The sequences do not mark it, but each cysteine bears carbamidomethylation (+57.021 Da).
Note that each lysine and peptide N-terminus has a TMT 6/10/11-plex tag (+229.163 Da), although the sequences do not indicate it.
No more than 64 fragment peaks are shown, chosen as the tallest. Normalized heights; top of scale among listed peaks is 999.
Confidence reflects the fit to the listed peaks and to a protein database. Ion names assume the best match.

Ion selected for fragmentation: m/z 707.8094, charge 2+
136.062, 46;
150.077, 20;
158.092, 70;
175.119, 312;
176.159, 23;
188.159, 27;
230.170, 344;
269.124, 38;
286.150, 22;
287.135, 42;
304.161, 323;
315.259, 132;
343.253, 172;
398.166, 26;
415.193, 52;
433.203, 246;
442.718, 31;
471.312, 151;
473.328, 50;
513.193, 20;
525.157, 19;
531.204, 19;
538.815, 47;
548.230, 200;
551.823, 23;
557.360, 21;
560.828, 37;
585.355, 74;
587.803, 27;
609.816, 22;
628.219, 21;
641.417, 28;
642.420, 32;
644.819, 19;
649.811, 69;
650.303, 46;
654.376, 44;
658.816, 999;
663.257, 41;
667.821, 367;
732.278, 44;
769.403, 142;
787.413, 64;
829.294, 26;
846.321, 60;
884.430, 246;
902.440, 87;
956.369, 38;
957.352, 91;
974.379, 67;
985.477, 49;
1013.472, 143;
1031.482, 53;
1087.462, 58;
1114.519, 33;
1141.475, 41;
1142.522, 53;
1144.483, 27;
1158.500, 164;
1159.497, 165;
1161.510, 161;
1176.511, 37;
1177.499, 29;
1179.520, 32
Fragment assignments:
ion	m/z
p-H3PO4^2	658.82
intact tag	230.17
y2	304.16
y1	175.12
b6-H3PO4	884.43
y3	433.20
y4	548.23
b1	343.25
b2	471.31
b7-H3PO4	1013.47
b5-H3PO4	769.40
a1	315.26
b3	585.36
y1-NH3	158.09
y8-H3PO4	974.38
y7-H3PO4	846.32
b8-H3PO4	1142.52
y3-H2O	415.19
y6-H3PO4	732.28
b4-H3PO4	654.38
y2-NH3	287.14
y5	663.26
y2-H2O	286.15
a3	557.36
y4-NH3	531.20
Assignment: IQNS(+79.97)DDEER
Conf.: near certain
Not ruled out: none
Mods: phosphorylation on S4
Theoretical neutral mass: 1413.5976 Da
Share of listed intensity explained: 65%
Bonds covered: 8 of 8
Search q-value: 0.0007
Measured neutral mass: 1413.604 Da
Residues the ladder does not order: none

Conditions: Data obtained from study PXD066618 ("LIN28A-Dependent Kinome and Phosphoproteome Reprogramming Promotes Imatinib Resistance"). The sample was sourced from Homo sapiens. Recorded for this sample: material: cells; medium: IMDM with GlutaMAX and 10% fetal bovine serum; extract: pSer/pThr phosphopeptides (Ti4+-IMAC). Peptides were generated by digestion with trypsin. Acquired on Q Exactive Plus with HCD.